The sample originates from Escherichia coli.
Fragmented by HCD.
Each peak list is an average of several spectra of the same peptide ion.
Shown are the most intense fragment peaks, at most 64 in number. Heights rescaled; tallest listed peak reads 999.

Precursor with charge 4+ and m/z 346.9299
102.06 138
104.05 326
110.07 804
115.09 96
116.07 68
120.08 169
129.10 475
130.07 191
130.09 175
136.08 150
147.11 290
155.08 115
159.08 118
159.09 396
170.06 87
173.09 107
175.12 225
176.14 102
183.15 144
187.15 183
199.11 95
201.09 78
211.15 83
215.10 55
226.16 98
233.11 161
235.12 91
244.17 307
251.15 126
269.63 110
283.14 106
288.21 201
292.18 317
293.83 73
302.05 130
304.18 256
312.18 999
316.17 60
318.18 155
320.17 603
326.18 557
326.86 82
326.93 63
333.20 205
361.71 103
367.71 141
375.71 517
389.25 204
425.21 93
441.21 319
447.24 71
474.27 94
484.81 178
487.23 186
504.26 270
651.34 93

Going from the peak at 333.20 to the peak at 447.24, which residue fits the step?
With a residue mass of 114.04, asparagine (N) matches the gap of 114.04.

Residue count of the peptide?
11 residues in total.

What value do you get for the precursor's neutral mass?
Computed: 1383.690 Da. Method: (m/z − 1.00728) × 4.

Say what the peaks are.
147.11: y1 +K; 333.20: y2 +W; 447.24: y3 +N; 504.26: y4 +G; 441.21: b3 +M[Oxidation]RH; 269.63: b4^2 +P; 651.34: b5 +L; 326.18: b5^2; 375.71: b6^2 +V; 129.10: y1-H2O; 130.09: y1-NH3; 316.17: y2-NH3; 487.23: y4-NH3; 474.27: b4-CH4SO; 104.05: immonium M; 110.07: immonium H; 159.09: immonium W

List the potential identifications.
M[Oxidation]RHPLVMGNWK, probability 0.95